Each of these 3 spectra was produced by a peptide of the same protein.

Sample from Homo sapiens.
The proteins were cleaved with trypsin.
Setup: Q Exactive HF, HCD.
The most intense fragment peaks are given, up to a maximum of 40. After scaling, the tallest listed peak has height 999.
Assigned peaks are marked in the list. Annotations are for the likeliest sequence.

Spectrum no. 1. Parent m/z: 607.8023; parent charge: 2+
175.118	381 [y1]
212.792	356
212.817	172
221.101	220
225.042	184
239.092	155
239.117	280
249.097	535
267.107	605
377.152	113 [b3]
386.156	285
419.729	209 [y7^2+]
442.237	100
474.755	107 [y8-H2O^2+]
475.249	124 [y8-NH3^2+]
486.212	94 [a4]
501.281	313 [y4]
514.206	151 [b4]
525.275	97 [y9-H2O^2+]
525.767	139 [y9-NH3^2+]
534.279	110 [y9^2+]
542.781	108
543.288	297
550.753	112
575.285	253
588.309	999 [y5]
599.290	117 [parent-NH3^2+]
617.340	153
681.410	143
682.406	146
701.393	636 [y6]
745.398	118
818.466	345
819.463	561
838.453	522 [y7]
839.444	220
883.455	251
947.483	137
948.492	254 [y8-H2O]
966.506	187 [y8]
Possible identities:
1. M[+15.9949]TQHISPTQR (prob. 0.99)

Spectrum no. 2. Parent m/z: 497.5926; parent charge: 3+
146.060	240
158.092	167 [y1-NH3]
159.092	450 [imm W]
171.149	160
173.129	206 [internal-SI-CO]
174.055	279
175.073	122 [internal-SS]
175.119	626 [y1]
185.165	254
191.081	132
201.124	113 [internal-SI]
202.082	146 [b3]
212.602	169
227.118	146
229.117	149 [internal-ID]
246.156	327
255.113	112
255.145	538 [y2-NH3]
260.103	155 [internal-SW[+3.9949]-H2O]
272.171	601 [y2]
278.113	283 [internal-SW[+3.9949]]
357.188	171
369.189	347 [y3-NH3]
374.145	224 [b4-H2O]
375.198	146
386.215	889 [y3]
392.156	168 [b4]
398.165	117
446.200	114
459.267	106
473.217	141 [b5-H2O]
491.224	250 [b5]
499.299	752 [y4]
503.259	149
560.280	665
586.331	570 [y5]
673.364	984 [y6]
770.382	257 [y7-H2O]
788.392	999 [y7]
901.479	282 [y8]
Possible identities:
1. GGSW[+3.9949]VVIDSSINPR (prob. 0.90)

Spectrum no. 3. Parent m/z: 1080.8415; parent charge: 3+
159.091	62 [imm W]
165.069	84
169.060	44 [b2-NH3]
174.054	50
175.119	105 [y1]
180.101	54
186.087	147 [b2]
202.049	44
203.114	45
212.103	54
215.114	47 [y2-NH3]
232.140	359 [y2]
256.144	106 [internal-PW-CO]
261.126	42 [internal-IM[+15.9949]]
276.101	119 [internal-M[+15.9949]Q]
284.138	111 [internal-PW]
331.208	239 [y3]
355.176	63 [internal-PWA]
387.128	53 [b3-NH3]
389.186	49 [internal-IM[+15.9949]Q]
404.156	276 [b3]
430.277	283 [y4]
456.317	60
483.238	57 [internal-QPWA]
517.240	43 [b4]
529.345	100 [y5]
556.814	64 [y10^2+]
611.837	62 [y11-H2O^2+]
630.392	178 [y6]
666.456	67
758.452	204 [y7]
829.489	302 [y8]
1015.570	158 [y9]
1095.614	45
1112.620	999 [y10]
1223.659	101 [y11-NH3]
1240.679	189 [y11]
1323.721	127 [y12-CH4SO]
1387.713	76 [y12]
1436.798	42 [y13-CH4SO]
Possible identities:
1. GQW[+31.9898]LSGFFDYGSFSEIM[+15.9949]QPWAQTVVVGR (prob. 0.90)

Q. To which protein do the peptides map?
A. Acetyl-CoA carboxylase 1 (ACACA, Q13085).